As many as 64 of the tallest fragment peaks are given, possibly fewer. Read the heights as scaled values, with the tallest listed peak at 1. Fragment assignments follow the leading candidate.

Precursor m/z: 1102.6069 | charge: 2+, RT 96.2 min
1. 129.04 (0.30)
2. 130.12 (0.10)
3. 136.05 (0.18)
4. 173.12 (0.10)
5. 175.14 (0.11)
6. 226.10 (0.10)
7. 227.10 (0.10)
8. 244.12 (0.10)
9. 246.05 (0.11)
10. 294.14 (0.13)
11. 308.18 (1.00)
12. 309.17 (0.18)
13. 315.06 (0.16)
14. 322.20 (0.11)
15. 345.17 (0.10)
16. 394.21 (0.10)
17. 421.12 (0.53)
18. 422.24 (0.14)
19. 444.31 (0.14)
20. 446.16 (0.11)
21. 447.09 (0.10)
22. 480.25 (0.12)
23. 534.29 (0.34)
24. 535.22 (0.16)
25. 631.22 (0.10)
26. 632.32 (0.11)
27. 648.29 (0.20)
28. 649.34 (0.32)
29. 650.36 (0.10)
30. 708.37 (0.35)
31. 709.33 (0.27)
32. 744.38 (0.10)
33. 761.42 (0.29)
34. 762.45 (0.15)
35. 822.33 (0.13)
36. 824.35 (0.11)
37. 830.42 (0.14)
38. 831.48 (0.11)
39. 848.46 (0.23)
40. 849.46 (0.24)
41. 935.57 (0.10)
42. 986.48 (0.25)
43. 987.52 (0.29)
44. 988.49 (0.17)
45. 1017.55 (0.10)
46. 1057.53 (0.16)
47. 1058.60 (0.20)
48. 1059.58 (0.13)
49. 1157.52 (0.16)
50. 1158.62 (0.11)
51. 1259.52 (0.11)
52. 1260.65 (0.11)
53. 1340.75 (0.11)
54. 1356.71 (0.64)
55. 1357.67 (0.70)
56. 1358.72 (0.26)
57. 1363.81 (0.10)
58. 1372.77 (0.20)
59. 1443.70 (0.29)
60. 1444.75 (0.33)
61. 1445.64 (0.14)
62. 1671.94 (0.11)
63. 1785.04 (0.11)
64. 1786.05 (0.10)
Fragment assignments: y2 = 294.14; y3 = 480.25; y5 = 708.37; y6 = 822.33; y7 = 935.57; y10 = 1259.52; y11 = 1356.71; y12 = 1443.70; y17 2+ = 1017.55; b3 = 308.18; b4 = 421.12; b5 = 534.29; b6 = 648.29; b7 = 761.42; b8 = 848.46; y1-H2O = 129.04; b6-NH3 = 631.22; b7-NH3 = 744.38; b8-H2O = 830.42; b4 M+1 = 422.24; b5 M+1 = 535.22; b7 M+1 = 762.45
Leading candidate: VAHILNLSPPLNLNPMWFK
Confidence: high, 99%
Also possible: n/a
PTMs: none
Precursor error: +0.7 ppm
Explained intensity: 45%
Protein: Hydroxysteroid dehydrogenase-like protein 2 (hsdl2, Q6PAY8)

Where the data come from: The sample comes from Xenopus laevis. Conditions of this sample: material: egg extract; extract: biotinylated H3.3 N-terminal tail peptide pull-down, streptavidin beads. Proteolytic enzyme: trypsin. Fragmentation was carried out by HCD, with Orbitrap Fusion as the instrument. Fragment masses are of low resolution, good to about 0.5 m/z.